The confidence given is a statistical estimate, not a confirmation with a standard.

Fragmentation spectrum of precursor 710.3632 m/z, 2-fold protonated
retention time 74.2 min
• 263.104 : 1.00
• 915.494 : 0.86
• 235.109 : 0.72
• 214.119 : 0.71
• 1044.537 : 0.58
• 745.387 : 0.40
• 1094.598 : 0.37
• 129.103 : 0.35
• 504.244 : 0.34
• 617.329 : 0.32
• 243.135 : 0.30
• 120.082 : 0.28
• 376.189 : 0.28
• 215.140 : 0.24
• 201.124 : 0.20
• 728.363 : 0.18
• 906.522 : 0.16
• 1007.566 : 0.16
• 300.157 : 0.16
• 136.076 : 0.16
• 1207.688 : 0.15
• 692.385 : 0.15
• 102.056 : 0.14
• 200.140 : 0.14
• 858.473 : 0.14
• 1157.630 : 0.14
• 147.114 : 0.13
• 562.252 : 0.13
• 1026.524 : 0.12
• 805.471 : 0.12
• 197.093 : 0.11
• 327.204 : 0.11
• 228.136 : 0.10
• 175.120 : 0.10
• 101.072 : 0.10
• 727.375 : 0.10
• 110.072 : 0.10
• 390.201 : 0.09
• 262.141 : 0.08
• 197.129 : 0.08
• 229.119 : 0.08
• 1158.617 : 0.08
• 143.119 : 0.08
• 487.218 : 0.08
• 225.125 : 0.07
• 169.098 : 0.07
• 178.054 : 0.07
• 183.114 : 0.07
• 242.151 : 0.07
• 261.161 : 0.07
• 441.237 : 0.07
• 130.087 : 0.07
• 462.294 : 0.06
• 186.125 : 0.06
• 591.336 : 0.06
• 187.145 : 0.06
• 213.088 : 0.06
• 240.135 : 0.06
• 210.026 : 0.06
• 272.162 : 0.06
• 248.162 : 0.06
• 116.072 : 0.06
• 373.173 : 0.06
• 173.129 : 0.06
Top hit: DFLEGIQLNQDK (99%)
PTMs: none
Monoisotopic mass: 1418.7042 Da
Precursor mass error: +5.4 ppm
Bond coverage: 10 of 11
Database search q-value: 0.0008
Neutral mass: 1418.712 Da
Stretches of unproven order: D1-F2
Peak annotations: 147.114 -> y1; 262.141 -> y2; 390.201 -> y3; 504.244 -> y4; 617.329 -> y5; 745.387 -> y6; 858.473 -> y7; 915.494 -> y8; 1044.537 -> y9; 1157.630 -> y10; 263.104 -> b2; 376.189 -> b3; 562.252 -> b5; 129.103 -> y1-H2O; 130.087 -> y1-NH3; 373.173 -> y3-NH3; 727.375 -> y6-H2O; 728.363 -> y6-NH3; 1026.524 -> y9-H2O; 487.218 -> b4-H2O; 235.109 -> a2; 200.140 -> LN-CO internal; 215.140 -> LE-CO internal; 225.125 -> LE-H2O internal; 228.136 -> LN internal; 242.151 -> IQ internal; 243.135 -> LE internal; 261.161 -> FL internal; 300.157 -> LEG internal; 101.072 -> imm(Q); 102.056 -> imm(E); 120.082 -> imm(F)

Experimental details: The peptides result from digestion with trypsin. The instrument in this experiment was Q Exactive; ions were fragmented by HCD.